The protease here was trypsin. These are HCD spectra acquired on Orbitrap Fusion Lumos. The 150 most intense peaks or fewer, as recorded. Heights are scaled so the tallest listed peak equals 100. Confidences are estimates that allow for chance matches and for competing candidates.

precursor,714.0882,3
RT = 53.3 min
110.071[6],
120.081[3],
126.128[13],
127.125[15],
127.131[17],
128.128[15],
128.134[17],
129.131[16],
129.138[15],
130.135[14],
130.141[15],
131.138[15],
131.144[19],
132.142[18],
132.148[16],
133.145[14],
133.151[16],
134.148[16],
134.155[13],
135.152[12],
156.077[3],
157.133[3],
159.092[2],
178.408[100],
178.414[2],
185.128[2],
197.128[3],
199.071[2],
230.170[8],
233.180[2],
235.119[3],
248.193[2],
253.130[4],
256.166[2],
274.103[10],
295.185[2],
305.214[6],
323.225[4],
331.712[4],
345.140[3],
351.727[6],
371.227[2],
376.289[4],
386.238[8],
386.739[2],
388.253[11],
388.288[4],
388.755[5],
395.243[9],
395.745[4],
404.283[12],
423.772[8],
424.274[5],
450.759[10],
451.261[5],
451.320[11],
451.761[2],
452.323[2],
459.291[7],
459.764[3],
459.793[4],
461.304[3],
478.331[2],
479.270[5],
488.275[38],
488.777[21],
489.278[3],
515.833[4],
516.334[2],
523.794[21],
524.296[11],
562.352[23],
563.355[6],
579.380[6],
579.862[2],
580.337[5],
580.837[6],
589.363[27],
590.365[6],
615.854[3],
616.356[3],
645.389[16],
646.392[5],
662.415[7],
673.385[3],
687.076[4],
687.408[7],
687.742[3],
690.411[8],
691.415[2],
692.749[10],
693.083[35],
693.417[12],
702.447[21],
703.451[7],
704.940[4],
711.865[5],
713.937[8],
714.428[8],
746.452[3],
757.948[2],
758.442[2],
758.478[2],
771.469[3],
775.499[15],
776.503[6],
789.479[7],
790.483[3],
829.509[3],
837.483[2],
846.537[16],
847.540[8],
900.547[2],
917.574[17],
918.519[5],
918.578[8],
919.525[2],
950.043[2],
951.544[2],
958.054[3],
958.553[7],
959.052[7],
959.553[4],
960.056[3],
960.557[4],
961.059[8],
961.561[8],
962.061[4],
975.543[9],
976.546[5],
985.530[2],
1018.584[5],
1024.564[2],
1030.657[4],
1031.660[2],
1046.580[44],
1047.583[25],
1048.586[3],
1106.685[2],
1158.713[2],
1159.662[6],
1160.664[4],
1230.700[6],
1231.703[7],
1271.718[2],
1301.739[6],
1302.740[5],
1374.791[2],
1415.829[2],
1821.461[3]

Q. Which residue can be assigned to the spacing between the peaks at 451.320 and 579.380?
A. The spacing comes out at 128.060. That corresponds to glutamine (Q), residue mass 128.059.

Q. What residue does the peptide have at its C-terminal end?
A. Lysine [K].

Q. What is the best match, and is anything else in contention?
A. [TMTpro]-VGQLSEGAIAAIM[Oxidation]QK[TMTpro] (confidence 0.90)

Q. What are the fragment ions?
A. 126.128 reporter | 127.125 reporter | 127.131 reporter | 128.128 reporter | 128.134 reporter | 129.131 reporter | 129.138 reporter | 130.135 reporter | 130.141 reporter | 131.138 reporter | 131.144 reporter | 132.142 reporter | 132.148 reporter | 133.145 reporter | 133.151 reporter | 134.148 reporter | 134.155 reporter | 135.152 reporter | 256.166 AIA internal | 274.103 SEG internal | 305.214 cleaved tag | 345.140 SEGA internal | 376.289 a1 | 404.283 b1 | 451.320 y1 | 452.323 y1 M+1 | 461.304 b2 | 562.352 y2-NH3 | 563.355 y2-NH3 M+1 | 579.380 y2 | 589.363 b3 | 590.365 b3 M+1 | 662.415 y3-CH4SO | 692.749 precursor-CH4SO 3+ | 702.447 b4 | 703.451 b4 M+1 | 771.469 b5-H2O | 775.499 y4-CH4SO | 776.503 y4-CH4SO M+1 | 789.479 b5 | 790.483 b5 M+1 | 846.537 y5-CH4SO | 847.540 y5-CH4SO M+1 | 917.574 y6-CH4SO | 918.519 b6 | 918.578 y6-CH4SO M+1 | 919.525 b6 M+1 | 975.543 b7 | 976.546 b7 M+1 | 1018.584 a8 | 1030.657 y7-CH4SO | 1031.660 y7-CH4SO M+1 | 1046.580 b8 | 1047.583 b8 M+1 | 1048.586 b8 M+2 | 1158.713 y9-CH4SO | 1159.662 b9 | 1160.664 b9 M+1 | 1230.700 b10 | 1231.703 b10 M+1 | 1301.739 b11 | 1302.740 b11 M+1 | 1374.791 y11-CH4SO